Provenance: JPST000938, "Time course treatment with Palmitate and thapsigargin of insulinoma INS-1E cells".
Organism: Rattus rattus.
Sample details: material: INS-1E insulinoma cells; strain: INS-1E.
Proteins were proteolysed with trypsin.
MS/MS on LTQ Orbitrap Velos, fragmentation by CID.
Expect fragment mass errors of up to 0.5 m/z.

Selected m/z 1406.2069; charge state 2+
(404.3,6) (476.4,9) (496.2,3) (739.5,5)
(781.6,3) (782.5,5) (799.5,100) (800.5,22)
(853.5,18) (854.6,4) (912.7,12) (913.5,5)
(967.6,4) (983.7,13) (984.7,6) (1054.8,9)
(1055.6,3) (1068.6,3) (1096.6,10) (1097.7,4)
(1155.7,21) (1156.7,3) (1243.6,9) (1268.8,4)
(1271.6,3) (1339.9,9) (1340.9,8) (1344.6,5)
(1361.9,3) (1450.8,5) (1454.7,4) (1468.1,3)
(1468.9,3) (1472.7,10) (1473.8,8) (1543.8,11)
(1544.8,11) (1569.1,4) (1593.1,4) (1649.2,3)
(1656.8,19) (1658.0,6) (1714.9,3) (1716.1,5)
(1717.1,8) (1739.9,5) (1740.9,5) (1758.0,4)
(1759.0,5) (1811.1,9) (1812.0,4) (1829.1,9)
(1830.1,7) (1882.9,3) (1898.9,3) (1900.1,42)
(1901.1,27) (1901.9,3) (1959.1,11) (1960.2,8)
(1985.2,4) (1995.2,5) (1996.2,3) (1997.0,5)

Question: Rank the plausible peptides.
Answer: (itraq8)-VSC(cam)SDNEFTQALTAAIPPESLTR, probability 99%

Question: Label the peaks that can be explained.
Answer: b1 404.3; y4 476.4; y7-H2O 781.6; y7-NH3 782.5; y7 799.5; y7 isotope 800.5; b5 853.5; b5 isotope 854.6; y8 912.7; y8 isotope 913.5; b6 967.6; y9 983.7; y9 isotope 984.7; y10 1054.8; y10 isotope 1055.6; a7 1068.6; b7 1096.6; b7 isotope 1097.7; y11 1155.7; y11 isotope 1156.7; b8 1243.6; y12 1268.8; y13 1339.9; y13 isotope 1340.9; b9 1344.6; y14-NH3 1450.8; b10-H2O 1454.7; b10 1472.7; b10 isotope 1473.8; b11 1543.8; b11 isotope 1544.8; b12 1656.8; b12 isotope 1658.0; y16 1716.1; b13-H2O 1739.9; b13 1758.0; b13 isotope 1759.0; b14-H2O 1811.1; b14 1829.1; b14 isotope 1830.1; b15-NH3 1882.9; b15 1900.1; b15 isotope 1901.1; y18 1959.1; y18 isotope 1960.2; b16-H2O 1995.2

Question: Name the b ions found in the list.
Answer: b1, b5, b6, b7, b8, b9, b10, b11, b12, b13, b14 and b15.